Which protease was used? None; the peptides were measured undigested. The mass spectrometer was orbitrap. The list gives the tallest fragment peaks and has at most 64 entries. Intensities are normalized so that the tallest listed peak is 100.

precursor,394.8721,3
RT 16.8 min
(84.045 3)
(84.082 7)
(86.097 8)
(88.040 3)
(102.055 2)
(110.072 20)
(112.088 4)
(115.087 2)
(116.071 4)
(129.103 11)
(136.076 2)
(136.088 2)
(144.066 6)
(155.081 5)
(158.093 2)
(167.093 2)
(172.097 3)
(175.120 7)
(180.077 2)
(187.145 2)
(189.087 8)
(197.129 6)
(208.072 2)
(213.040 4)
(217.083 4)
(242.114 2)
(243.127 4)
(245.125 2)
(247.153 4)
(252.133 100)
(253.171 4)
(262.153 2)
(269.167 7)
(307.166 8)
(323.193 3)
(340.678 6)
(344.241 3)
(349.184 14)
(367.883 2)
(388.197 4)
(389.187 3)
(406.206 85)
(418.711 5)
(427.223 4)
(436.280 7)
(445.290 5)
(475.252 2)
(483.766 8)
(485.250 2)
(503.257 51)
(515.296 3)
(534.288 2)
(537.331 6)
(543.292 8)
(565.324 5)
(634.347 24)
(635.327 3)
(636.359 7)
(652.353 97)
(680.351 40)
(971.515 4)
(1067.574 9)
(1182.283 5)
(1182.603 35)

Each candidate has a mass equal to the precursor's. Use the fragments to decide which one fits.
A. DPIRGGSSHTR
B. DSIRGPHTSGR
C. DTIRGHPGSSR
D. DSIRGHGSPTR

C

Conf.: confident, 99%
Annotation: 86.10 -> L/I immonium, 88.04 -> a1, 110.07 -> H immonium, 112.09 -> R-NH3 immonium, 155.08 -> int PG, 158.09 -> y1-NH3, 175.12 -> y1, 189.09 -> a2, 217.08 -> b2, 242.11 -> int PGS, 243.13 -> y5-H2O++, 245.13 -> y2-NH3, 252.13 -> y5++, 262.15 -> y2, 340.68 -> b6++, 349.18 -> y3, 388.20 -> y4-H2O, 406.21 -> y4, 418.71 -> y8-NH3++, 427.22 -> y8++, 475.25 -> y9-NH3++, 483.77 -> y9++, 485.25 -> y5-H2O, 503.26 -> y5, 515.30 -> a5, 534.29 -> y10++, 543.29 -> b5, 652.35 -> a6, 680.35 -> b6, 1067.57 -> y10, 1182.60 -> prec